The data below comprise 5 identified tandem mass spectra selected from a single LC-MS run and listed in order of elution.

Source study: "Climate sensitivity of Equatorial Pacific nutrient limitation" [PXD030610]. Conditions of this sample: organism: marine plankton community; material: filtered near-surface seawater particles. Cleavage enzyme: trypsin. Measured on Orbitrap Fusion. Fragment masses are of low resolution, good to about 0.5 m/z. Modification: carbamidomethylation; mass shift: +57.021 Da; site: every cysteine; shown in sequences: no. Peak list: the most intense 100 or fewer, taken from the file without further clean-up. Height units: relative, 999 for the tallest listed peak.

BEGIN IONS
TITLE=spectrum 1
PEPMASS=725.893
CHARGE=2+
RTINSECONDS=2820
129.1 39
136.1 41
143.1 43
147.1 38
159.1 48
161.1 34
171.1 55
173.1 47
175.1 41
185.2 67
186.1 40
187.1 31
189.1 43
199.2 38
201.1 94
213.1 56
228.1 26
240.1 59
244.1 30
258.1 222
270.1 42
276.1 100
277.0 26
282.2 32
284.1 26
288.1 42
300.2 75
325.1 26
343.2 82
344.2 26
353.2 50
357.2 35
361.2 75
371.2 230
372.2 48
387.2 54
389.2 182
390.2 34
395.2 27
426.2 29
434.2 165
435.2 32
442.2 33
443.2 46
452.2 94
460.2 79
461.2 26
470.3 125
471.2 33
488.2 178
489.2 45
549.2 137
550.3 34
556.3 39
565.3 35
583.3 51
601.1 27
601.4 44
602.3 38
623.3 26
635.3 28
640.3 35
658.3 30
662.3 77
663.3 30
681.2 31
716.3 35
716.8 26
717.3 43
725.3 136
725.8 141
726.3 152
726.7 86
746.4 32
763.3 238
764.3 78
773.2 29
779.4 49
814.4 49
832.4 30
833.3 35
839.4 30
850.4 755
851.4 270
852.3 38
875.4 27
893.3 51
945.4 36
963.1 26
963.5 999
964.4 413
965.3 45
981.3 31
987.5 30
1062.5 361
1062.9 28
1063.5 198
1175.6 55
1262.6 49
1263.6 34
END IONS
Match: TSSLVISTLDSTAR [0.99]
Monoisotopic mass: 1449.7675 Da; Intensity explained: 64%; Bonds covered: 10 of 13
Explained peaks:
y1 +R	175.1
y4 +STA	434.2
y5 +D	549.2
y6 +L	662.3
y7 +T	763.3
y8 +S	850.4
y9 +I	963.5
y10 +V	1062.5
y11 +L	1175.6
y12 +S	1262.6
b2 +TS	189.1
b3 +S	276.1
b4 +L	389.2
b5 +V	488.2
b6 +I	601.4
y2-H2O	228.1
y7-NH3	746.4
y8-H2O	832.4
y9-H2O	945.4
b2-H2O	171.1
b3-H2O	258.1
b4-H2O	371.2
b5-H2O	470.3
b6-H2O	583.3
a2	161.1
a4	361.2
a5	460.2
b4 iso1	390.2
y4 iso1	435.2
b5-H2O iso1	471.2
b5 iso1	489.2
y5 iso1	550.3
y6 iso1	663.3
y7 iso1	764.3
y8 iso1	851.4
y9 iso1	964.4
y12 iso1	1263.6

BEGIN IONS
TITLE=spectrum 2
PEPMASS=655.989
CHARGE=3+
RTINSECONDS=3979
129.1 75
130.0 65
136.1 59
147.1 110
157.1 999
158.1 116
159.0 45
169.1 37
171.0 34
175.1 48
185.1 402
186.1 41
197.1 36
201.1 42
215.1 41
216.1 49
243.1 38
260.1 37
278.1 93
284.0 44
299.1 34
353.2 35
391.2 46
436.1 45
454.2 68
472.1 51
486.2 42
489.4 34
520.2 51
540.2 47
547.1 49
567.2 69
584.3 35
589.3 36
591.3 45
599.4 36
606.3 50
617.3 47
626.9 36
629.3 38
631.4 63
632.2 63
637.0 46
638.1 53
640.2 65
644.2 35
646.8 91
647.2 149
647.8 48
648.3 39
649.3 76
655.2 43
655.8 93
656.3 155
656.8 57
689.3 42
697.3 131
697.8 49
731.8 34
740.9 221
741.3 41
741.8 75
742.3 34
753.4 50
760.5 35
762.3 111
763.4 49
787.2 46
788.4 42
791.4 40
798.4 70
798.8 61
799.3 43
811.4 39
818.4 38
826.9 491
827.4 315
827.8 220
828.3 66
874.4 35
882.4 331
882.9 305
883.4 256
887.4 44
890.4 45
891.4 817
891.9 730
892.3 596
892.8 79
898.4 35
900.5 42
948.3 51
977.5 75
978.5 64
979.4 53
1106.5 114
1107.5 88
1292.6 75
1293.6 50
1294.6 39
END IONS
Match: ALEGDSTWESKIEELMK [0.99]
Monoisotopic mass: 1964.9401 Da; Intensity explained: 45%; Bonds covered: 15 of 16
Explained peaks:
y1 +K	147.1
y2 +M	278.1
y3 +L	391.2
y4 +E	520.2
y5 +E	649.3
y6 +I	762.3
y7 +K	890.4
y8 +S	977.5
y8 2+	489.4
y9 +E	1106.5
y10 +W	1292.6
y10 2+	647.2
y11 2+ +T	697.3
y12 2+ +S	740.9
y13 2+ +D	798.4
y14 2+ +G	826.9
y15 2+ +E	891.4
b2 +AL	185.1
b5 +EGD	486.2
y1-H2O	129.1
y2-H2O	260.1
y15-H2O 2+	882.4
b4-H2O	353.2
a2	157.1
y6 iso1	763.4
y9 iso1	1107.5
y10 iso1	1293.6

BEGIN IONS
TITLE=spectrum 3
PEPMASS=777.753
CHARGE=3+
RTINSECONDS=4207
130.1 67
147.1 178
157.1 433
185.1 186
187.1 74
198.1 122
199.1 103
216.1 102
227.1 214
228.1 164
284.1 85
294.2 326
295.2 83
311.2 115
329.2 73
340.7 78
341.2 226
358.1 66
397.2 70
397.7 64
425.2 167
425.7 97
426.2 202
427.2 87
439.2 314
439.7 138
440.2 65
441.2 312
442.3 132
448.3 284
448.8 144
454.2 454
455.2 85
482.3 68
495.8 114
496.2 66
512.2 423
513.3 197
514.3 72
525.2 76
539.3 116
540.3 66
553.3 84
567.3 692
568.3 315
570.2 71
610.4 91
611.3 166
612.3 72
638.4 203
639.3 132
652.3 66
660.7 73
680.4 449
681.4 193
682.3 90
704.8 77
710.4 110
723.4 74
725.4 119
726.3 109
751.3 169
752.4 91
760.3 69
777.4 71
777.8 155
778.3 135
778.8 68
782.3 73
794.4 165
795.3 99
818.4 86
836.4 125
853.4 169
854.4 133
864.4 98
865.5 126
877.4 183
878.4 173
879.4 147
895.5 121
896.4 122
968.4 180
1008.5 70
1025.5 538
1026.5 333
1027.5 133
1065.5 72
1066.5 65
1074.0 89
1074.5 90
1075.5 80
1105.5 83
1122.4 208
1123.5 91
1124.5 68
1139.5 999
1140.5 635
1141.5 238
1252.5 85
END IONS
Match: ALPEGGIIINTLNGDQNVAFFK [0.99]
Monoisotopic mass: 2330.2270 Da; Intensity explained: 42%; Bonds covered: 16 of 21
Explained peaks:
y1 +K	147.1
y2 +F	294.2
y3 +F	441.2
y4 +A	512.2
y5 +V	611.3
y6 +N	725.4
y7 +Q	853.4
y8 +D	968.4
y9 +G	1025.5
y10 +N	1139.5
y10 2+	570.2
y11 +L	1252.5
y20 2+	1074.5
b2 +AL	185.1
b6	525.2
b7 +I	638.4
b8 +I	751.3
b9 +I	864.4
y1-NH3	130.1
y7-NH3	836.4
y9-NH3	1008.5
y10-NH3	1122.4
a2	157.1
a8	723.4
y4 iso1	513.3
y5 iso1	612.3
b8 iso1	752.4
y9 iso1	1026.5
y10-NH3 iso1	1123.5
y10 iso1	1140.5

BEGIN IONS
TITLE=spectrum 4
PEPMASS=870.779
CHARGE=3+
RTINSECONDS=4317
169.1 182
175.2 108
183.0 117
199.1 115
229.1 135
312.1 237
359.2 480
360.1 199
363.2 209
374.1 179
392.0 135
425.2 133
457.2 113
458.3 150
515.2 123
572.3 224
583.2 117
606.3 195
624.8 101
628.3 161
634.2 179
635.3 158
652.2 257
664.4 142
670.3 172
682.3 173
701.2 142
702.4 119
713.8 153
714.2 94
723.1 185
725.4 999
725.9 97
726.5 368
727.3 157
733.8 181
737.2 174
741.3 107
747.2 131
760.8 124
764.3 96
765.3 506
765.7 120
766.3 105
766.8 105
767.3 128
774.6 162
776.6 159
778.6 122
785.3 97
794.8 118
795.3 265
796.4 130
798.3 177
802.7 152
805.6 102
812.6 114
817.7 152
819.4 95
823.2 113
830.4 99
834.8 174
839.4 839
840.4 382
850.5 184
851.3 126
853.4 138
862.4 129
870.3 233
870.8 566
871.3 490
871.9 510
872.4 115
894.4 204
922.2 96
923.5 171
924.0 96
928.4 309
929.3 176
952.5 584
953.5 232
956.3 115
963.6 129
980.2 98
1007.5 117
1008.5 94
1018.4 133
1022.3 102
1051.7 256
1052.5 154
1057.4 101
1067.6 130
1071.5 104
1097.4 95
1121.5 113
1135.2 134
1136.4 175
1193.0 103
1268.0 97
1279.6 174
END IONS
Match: EDM[+15.9949]PYLPDGTPVDIVLNPLGVPSR [0.99]
Monoisotopic mass: 2609.3047 Da; Intensity explained: 34%; Bonds covered: 14 of 23
Explained peaks:
y1 +R	175.2
y3 +PS	359.2
y4 +V	458.3
y5 +G	515.2
y6 +L	628.3
y7 +P	725.4
y8 +N	839.4
y9 +L	952.5
y10 +V	1051.7
y12 +DI	1279.6
y18 2+	923.5
y19 2+ +L	980.2
b3 +EDM[+15.9949]	392.0
b5 +PY	652.2
b6 +L	765.3
b7 +P	862.4
b3-H2O	374.1
b5-H2O	634.2
b6-H2O	747.2
y8 iso1	840.4
y9 iso1	953.5
y10 iso1	1052.5

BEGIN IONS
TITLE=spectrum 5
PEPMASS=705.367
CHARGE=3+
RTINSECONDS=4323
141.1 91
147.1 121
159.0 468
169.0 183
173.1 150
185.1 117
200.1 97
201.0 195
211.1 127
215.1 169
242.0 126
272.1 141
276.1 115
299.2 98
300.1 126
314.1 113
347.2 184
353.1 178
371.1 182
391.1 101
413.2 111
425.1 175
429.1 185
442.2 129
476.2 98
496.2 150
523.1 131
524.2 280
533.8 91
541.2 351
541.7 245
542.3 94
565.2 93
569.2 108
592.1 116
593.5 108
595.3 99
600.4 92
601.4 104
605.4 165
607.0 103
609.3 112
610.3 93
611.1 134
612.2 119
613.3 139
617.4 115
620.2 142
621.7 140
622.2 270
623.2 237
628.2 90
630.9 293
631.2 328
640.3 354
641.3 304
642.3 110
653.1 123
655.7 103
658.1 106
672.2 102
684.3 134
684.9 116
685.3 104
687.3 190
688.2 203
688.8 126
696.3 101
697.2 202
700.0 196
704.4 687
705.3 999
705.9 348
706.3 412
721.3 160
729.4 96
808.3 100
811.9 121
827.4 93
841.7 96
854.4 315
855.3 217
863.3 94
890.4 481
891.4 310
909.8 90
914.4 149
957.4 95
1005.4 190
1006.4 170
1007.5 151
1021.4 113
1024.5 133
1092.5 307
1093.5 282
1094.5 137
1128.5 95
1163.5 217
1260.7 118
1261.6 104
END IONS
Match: QLEAVVVDPASDWPLFAEK [0.99]
Monoisotopic mass: 2113.0732 Da; Intensity explained: 29%; Bonds covered: 13 of 18
Explained peaks:
y1 +K	147.1
y2 +E	276.1
y3 +A	347.2
y7	890.4
y8 +D	1005.4
y9 +S	1092.5
y10 +A	1163.5
y11 +P	1260.7
y11 2+	631.2
y12 2+ +D	688.2
b3 +QLE	371.1
b4 +A	442.2
b5 +V	541.2
b6 +V	640.3
b8 +VD	854.4
b12 2+	613.3
b7-H2O	721.3
b9 2+ or y4-H2O	476.2
imm(W)	159.0
b8 iso1	855.3
y7 iso1	891.4
y11 iso1	1261.6